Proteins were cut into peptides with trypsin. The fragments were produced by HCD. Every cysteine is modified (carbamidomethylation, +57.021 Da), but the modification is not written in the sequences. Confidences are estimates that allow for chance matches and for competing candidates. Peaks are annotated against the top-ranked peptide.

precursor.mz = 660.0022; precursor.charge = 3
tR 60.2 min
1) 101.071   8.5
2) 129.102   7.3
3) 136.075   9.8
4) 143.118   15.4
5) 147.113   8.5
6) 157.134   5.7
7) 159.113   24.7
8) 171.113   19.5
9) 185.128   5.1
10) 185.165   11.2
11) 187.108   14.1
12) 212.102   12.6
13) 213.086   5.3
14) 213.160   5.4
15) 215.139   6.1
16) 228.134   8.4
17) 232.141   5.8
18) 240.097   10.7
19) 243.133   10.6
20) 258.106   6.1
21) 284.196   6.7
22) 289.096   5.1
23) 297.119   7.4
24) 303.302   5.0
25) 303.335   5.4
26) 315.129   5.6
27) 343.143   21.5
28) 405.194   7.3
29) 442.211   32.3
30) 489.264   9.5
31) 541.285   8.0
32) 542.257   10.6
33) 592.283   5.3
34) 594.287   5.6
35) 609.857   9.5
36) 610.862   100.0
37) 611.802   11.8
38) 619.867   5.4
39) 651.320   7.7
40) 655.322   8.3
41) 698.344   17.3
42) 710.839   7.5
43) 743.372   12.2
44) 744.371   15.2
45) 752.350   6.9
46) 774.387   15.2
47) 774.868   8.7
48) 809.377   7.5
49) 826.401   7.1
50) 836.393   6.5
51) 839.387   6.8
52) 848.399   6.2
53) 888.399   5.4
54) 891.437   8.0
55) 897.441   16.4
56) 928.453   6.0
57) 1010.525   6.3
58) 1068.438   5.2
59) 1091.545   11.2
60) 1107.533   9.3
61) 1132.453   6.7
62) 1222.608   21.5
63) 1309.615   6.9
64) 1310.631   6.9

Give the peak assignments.
101.07 (Imm-Q), 129.10 (y1-H2O), 143.12 (a2), 147.11 (y1), 171.11 (b2), 284.20 (b3), 405.19 (y3), 542.26 (y4), 611.80 (y11(2+)), 655.32 (y12(2+)), 698.34 (y6), 710.84 (y13-NH3(2+)), 774.87 (y14-NH3(2+)), 809.38 (y7-NH3), 826.40 (y7), 839.39 (y15-NH3(2+)), 897.44 (y8), 1010.53 (y9), 1107.53 (y10-H2O), 1222.61 (y11)

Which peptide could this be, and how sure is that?
VAIEQQSPDIAQGVHEEK
Probability: 0.99

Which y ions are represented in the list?
y1, y3, y4, y6, y7, y8, y9, y11 and y12.

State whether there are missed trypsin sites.
Zero.

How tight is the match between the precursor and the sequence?
The mass error is +2.2 ppm, as the calculated m/z is 660.0007.